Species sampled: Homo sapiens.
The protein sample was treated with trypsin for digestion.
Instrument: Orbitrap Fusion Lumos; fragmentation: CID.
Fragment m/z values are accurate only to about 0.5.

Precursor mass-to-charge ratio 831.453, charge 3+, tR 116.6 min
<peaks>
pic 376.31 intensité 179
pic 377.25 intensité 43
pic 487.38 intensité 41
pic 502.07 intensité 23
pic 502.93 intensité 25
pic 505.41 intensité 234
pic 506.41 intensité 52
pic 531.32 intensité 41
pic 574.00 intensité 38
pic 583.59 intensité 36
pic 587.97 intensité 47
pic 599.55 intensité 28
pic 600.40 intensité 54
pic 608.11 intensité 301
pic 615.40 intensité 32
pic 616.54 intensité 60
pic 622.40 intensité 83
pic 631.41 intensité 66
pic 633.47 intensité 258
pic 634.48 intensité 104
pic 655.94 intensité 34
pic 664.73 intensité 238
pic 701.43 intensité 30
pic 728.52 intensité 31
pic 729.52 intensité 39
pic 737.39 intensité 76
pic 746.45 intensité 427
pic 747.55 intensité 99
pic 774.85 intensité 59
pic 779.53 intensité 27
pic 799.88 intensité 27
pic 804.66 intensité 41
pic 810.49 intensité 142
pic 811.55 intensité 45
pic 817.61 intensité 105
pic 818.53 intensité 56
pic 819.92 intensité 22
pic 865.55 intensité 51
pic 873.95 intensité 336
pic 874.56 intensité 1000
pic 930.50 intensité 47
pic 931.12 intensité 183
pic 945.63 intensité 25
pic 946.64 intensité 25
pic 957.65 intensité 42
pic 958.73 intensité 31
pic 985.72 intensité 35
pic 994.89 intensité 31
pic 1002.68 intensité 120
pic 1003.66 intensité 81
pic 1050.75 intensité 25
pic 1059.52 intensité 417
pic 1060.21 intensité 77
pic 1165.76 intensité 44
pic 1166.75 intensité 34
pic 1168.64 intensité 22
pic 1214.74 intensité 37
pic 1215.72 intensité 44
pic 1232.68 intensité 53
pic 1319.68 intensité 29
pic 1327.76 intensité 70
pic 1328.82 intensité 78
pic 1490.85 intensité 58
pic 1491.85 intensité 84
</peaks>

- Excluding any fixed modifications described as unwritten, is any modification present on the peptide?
  Yes, it carries a TMT 6/10/11-plex tag on the N-terminus and a TMT 6/10/11-plex tag on K17.

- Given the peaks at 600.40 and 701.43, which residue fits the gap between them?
  Between the peaks lies a gap of 101.03, matching threonine (T), for which the residue mass is 101.05.

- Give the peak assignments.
  376.31	y1 +K[TMT6plex]
505.41	y2 +E
633.47	y3 +Q
746.45	y4 +L
817.61	y5 +A
945.63	y6 +Q
1002.68	y7 +G
1165.76	y8 +Y
583.59	y8^2+
600.40	b3 +[TMT6plex]-QEL
701.43	b4 +T
957.65	b6 +QQ
1214.74	b8 +QE
608.11	b8^2+
1327.76	b9 +L
664.73	b9^2+
1490.85	b10 +Y
873.95	b13^2+ +GQA
1059.52	b16^2+ +LQE
615.40	y3-H2O
728.52	y4-H2O
729.52	y4-NH3
377.25	y1 isotope
506.41	y2 isotope
634.48	y3 isotope
747.55	y4 isotope
818.53	y5 isotope
958.73	b6 isotope
1166.75	y8 isotope

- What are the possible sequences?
  [TMT6plex]-QELTQQQELYGQALQEK[TMT6plex] (firm, 99%)

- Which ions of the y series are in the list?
  y1, y2, y3, y4, y5, y6, y7 and y8.

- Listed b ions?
  b3, b4, b6, b8, b9, b10, b13 and b16.

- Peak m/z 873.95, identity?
  m/z 873.95 is due to b13^2+, that is, the first 13 residues (QELTQQQELYGQA), charge 2+.